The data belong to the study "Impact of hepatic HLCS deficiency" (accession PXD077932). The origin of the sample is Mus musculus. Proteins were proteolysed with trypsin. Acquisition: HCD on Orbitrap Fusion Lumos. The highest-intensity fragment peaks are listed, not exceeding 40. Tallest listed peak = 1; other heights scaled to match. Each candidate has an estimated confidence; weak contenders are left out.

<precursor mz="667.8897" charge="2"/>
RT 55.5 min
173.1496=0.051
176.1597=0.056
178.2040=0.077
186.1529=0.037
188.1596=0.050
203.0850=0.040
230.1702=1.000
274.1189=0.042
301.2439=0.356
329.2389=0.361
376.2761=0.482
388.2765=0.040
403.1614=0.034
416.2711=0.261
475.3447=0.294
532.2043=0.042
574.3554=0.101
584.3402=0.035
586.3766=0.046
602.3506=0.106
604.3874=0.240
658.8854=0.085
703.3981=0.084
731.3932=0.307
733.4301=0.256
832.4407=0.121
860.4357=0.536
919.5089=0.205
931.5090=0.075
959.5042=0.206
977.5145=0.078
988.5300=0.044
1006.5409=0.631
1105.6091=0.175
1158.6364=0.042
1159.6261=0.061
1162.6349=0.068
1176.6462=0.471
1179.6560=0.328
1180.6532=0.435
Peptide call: [TMT6plex]-VSWEEVK[TMT6plex], probability 99%
Theoretical neutral mass: 1333.7647 Da
Precursor error: +0.1 ppm
Share of listed intensity explained: 75%
Protein match: Histidine--tRNA ligase, cytoplasmic (Hars1, Q61035)
Neutral mass: 1333.765 Da
Ion assignments:
- y1, 376.28
- y2, 475.34
- y3, 604.39
- y4, 733.43
- y5, 919.51
- y6, 1006.54
- b1, 329.24
- b2, 416.27
- b3, 602.35
- b4, 731.39
- b5, 860.44
- b6, 959.50
- y3-H2O, 586.38
- y6-H2O, 988.53
- b3-H2O, 584.34
- a1, 301.24
- a2, 388.28
- a3, 574.36
- a4, 703.40
- a5, 832.44
- a6, 931.51
- precursor-H2O++, 658.89
- int SW, 274.12
- int SWE, 403.16
- int SWEE, 532.20
- cleaved tag, 230.17